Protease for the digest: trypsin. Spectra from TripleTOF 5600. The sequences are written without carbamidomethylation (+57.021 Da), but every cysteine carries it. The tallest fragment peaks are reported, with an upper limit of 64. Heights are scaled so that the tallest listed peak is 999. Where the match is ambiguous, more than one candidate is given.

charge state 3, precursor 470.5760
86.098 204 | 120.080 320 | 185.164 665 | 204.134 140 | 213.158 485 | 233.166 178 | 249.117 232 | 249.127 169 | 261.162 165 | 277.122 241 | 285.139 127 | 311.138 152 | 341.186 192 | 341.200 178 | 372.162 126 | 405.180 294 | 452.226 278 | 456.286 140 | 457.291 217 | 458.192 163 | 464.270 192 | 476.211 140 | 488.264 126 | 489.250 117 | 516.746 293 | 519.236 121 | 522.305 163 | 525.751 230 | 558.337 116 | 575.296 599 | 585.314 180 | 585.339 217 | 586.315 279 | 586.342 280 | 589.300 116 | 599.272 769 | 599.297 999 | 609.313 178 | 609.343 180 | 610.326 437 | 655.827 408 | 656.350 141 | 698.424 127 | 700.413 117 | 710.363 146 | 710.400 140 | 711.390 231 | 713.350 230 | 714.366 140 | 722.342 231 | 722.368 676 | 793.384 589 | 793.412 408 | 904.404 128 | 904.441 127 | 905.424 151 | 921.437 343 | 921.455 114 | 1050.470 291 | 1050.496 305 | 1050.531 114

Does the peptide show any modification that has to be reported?
No, none.

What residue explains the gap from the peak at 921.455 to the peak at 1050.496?
The residue matching the gap of 129.041 is glutamate (E), residue mass 129.043.

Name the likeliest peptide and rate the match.
VLFEQAFSFHGK - 99%

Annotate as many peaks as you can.
imm(L/I) (86.10), imm(F) (120.08), a2 (185.16), y2 (204.13), b2 (213.16), int. LF-CO (233.17), int. LF (261.16), y3 (341.20), int. FEQ (405.18), y8-H2O 2+ (452.23), int. FEQA (476.21), y4 (488.26), y9-H2O 2+ (516.75), int. FSFH (519.24), y9 2+ (525.75), y5 (575.30), y10 2+ (599.30), y11 2+ (655.83), y6 (722.37), y7 (793.41), b8-H2O (904.44), b8-NH3 (905.42), y8 (921.46), y9 (1050.50)

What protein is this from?
REST corepressor 1 (RCOR1, Q9UKL0), residues 201 to 212; the same sequence is also encoded elsewhere (other genes: 1).